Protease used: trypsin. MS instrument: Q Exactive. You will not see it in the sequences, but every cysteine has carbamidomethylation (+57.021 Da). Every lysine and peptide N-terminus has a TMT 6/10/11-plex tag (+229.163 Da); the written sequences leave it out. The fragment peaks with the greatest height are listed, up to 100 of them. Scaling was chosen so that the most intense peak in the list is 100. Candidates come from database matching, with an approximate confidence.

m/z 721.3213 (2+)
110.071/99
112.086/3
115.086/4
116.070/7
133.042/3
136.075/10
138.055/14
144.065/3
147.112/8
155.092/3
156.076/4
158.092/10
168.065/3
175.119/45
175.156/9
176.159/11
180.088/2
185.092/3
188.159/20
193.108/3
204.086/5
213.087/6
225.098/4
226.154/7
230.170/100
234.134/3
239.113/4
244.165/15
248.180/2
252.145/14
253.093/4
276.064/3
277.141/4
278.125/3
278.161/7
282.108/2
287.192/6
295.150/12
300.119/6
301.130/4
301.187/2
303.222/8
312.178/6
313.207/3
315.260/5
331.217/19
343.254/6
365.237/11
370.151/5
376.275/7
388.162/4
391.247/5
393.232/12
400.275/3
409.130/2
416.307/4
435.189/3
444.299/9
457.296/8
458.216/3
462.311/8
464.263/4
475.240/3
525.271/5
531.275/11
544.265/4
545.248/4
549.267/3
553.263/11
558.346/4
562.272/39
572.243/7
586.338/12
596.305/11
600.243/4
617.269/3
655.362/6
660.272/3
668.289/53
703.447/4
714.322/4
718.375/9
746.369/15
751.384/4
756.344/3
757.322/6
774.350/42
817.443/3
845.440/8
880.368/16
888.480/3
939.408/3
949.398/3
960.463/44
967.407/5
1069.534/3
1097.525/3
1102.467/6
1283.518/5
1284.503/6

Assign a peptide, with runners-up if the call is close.
YCDPDSYHR
ID confidence: 0.99
Other candidates: none

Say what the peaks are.
y1 175.119
y2 312.178
y3 475.240
y4 562.272
y6 774.350
b1 393.232
b2 553.263
b3 668.289
b5 880.368
b6 967.407
y1-NH3 158.092
y2-NH3 295.150
y3-NH3 458.216
y4-H2O 544.265
y4-NH3 545.248
y5-NH3 660.272
y6-H2O 756.344
y6-NH3 757.322
b6-H2O 949.398
a1 365.237
a2 525.271
a6 939.408
int DP-CO 185.092
int DP 213.087
int CD 276.064
int PDS-H2O 282.108
int PDS 300.119
int YH 301.130
int SYH-H2O 370.151
int SYH 388.162
int PDSYH 600.243
imm H 110.071
imm R-NH3 112.086
imm C(cam) 133.042
imm Y 136.075
intact tag 230.170

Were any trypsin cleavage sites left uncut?
Count: 0.